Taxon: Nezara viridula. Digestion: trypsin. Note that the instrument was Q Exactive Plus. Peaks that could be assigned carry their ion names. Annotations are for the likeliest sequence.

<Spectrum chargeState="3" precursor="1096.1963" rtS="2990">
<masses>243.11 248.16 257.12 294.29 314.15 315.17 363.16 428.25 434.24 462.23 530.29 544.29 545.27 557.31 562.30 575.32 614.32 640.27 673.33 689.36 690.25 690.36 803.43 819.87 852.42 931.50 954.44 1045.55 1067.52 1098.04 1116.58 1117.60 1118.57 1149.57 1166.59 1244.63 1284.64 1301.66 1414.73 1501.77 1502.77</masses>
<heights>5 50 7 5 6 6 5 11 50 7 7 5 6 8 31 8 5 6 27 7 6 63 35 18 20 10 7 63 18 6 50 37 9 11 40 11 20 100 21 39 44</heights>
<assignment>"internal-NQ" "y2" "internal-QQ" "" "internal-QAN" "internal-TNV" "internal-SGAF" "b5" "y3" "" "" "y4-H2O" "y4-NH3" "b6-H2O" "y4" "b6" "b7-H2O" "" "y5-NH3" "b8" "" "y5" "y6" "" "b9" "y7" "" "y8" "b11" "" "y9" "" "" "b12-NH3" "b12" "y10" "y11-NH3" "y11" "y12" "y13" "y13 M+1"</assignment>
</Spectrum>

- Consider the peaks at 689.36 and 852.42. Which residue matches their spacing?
  The observed gap, 163.06, agrees with the residue mass of tyrosine (Y), 163.06.

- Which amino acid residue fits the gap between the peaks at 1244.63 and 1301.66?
  The gap is 57.03, which matches glycine (G), residue mass 57.02.

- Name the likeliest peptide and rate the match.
  VLSGAFGGYTNVGDENGFSLGQANQIQQWTK
Conf.: high